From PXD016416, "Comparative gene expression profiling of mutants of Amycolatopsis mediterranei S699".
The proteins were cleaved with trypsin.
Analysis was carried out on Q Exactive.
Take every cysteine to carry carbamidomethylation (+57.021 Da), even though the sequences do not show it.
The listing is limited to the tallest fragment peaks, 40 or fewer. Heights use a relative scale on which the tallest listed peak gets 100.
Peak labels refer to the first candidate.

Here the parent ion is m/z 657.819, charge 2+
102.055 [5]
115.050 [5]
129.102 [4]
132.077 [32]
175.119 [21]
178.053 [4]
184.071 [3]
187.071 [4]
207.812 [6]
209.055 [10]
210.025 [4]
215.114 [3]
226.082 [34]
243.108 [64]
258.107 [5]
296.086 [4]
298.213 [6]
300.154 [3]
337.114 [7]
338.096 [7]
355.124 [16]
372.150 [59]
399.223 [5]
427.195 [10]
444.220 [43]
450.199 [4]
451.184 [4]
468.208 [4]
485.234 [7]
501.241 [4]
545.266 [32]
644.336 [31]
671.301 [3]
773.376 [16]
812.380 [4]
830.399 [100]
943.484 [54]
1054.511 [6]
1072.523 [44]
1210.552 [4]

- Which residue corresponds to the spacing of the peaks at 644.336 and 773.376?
  The step is 129.040; glutamate (E) has residue mass 129.043 and matches it.

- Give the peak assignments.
  - 175.119: y1
- 444.220: y4
- 545.266: y5
- 644.336: y6
- 773.376: y7
- 830.399: y8
- 943.484: y9
- 1072.523: y10
- 243.108: b2
- 372.150: b3
- 485.234: b4
- 671.301: b6
- 427.195: y4-NH3
- 1054.511: y10-H2O
- 226.082: b2-NH3
- 355.124: b3-NH3
- 468.208: b4-NH3
- 215.114: a2
- 187.071: int GE
- 258.107: int QE
- 300.154: int ELG
- 399.223: int LGEV
- 102.055: immonium E

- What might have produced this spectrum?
  NQELGEVTPGDR (confidence 0.99)

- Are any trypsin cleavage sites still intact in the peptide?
  The peptide contains none.

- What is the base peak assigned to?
  The ion observed at m/z 830.399 is y8. It represents the last 8 residues (GEVTPGDR), charge 1+.

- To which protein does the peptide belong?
  carbonic anhydrase (RAM_44645, A0A9R0UDY0), residues 11 to 22.